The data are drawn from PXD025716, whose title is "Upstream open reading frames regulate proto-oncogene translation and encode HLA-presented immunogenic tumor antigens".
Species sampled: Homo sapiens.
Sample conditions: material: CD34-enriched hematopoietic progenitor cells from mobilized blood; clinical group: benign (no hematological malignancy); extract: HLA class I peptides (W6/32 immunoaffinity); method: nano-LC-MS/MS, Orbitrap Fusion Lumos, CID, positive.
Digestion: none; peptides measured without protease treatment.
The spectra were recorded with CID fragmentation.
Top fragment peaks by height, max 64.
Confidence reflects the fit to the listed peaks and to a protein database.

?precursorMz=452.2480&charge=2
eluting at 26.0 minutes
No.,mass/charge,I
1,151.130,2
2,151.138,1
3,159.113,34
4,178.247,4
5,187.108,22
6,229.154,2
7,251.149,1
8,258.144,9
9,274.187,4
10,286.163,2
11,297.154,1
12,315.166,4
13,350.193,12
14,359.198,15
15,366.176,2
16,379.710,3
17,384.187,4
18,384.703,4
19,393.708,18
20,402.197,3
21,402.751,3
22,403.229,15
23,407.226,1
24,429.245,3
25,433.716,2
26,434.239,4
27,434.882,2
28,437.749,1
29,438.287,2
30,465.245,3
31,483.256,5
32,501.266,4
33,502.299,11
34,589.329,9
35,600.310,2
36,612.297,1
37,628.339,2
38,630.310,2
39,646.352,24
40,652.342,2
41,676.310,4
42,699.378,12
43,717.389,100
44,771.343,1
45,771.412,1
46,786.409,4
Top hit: SVAGSVERV - 99%
Elemental formula: C37H66N12O14
Precursor error: -0.8 ppm
Intensity explained: 87%
Bonds covered: 7 of 8
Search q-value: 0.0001
Protein match: Exosome complex component RRP4 (EXOSC2, Q13868)
Position in protein: 55-63
Neutral mass: 902.481 Da
Residues whose order the peaks leave open: S1-V2
Peak assignments: {"274.19": "y2", "403.23": "y3", "502.30": "y4", "589.33": "y5", "646.35": "y6", "717.39": "y7", "359.20": "y7++", "187.11": "b2", "258.14": "b3", "315.17": "b4", "402.20": "b5", "501.27": "b6", "630.31": "b7", "786.41": "b8", "393.71": "b8++", "286.16": "y5-H2O++", "628.34": "y6-H2O", "699.38": "y7-H2O", "350.19": "y7-H2O++", "297.15": "b4-H2O", "384.19": "b5-H2O", "483.26": "b6-H2O", "612.30": "b7-H2O", "384.70": "b8-H2O++", "159.11": "a2"}